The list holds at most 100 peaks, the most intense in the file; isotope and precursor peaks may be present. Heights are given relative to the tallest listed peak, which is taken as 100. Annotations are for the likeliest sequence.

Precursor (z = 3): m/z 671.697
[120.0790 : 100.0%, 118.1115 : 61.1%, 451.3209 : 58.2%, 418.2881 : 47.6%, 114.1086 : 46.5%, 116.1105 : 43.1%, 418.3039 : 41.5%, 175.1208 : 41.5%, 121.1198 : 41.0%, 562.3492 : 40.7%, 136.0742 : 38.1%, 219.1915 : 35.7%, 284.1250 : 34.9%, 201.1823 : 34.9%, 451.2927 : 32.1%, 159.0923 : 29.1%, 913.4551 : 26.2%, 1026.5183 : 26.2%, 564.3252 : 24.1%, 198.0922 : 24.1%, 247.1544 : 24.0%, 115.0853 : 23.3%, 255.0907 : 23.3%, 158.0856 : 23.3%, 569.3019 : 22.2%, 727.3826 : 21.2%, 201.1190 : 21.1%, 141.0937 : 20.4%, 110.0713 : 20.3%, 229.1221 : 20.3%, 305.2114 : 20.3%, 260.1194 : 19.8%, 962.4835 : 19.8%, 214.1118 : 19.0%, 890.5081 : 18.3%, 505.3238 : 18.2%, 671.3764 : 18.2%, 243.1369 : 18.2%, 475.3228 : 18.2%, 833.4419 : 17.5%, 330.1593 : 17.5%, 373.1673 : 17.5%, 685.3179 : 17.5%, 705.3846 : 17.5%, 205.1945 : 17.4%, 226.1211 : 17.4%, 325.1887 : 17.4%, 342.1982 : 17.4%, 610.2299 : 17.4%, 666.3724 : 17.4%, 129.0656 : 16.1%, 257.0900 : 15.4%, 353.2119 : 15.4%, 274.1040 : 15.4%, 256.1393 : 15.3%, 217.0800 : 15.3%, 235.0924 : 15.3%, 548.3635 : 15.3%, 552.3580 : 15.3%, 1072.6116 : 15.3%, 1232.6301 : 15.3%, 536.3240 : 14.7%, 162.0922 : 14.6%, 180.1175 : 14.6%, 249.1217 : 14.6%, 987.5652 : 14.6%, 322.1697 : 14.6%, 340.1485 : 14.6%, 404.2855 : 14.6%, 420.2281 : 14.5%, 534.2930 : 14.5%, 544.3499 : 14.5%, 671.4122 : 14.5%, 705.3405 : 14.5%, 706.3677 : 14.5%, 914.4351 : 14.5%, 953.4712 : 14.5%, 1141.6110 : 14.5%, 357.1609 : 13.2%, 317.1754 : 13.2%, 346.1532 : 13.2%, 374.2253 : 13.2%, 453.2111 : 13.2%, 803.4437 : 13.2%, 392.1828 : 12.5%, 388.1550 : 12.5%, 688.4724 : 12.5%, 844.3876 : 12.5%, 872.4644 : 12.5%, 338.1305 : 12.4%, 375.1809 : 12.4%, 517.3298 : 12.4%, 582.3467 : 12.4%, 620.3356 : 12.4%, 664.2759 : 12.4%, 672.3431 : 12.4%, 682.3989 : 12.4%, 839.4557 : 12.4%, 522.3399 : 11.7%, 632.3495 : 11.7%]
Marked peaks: 175.12 -> y1 +R; 226.12 -> y3^2 +FE; 564.33 -> y4 +L; 727.38 -> y5 +Y; 913.46 -> y7 +GE; 1026.52 -> y8 +L; 418.30 -> b1 +[+304.2054]-L; 505.32 -> b2 +S; 562.35 -> b3 +G; 987.57 -> b7; 544.35 -> b3-H2O; 136.07 -> imm Y; 114.11 -> reporter ion; 116.11 -> reporter ion; 118.11 -> reporter ion; 121.12 -> reporter ion
Putative peptide: [+304.2054]-LSGPQAELGEYLFER (confidence 99%)
Theoretical neutral mass: 2012.0522 Da
Backbone bonds with an ion: 9 of 14
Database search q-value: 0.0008

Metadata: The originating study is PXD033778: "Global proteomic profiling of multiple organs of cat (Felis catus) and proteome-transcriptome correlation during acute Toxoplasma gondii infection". Derived from Felis catus. Conditions of this sample: time: 7 days post-infection. The peptides result from digestion with trypsin. MS/MS acquired on TripleTOF 5600.